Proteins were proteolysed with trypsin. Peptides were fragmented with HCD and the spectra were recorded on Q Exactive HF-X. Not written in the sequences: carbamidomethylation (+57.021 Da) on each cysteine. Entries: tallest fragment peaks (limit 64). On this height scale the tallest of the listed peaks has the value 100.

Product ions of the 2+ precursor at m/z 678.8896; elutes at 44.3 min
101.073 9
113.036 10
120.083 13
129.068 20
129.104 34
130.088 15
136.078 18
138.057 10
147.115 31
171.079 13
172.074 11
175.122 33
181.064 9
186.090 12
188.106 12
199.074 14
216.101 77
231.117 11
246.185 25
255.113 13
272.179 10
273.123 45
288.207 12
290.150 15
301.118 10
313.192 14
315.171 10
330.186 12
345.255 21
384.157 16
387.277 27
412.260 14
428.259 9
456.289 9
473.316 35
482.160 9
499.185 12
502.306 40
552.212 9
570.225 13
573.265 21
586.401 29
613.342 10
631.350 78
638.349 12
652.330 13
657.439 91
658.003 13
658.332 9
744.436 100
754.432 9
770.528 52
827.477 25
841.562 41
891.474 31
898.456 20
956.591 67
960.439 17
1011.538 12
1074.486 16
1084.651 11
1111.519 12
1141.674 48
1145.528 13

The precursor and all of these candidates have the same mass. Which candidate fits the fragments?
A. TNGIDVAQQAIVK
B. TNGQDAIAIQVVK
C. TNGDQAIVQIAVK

Option B, TNGQDAIAIQVVK. Number of matched b and y ions: 6 for A, 13 for B and 9 for C.

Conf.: secure, 99%
Labelled peaks:
657.439 y6
216.101 b2
956.591 y9
770.528 y7
1141.674 y11
273.123 b3
841.562 y8
473.316 y4
129.104 y1-18
147.115 y1
586.401 y5
246.185 y2
345.255 y3
384.157 b4-17
130.088 y1-17
199.074 b2-17
412.260 int(AIQV)
313.192 int(AIQ)
570.225 b6-17
255.113 b3-18
186.090 int(GQ)
188.106 a2
499.185 b5-17
172.074 int(NG)
1084.651 y10
301.118 int(GQD)
456.289 y4-17
101.073 imm. Q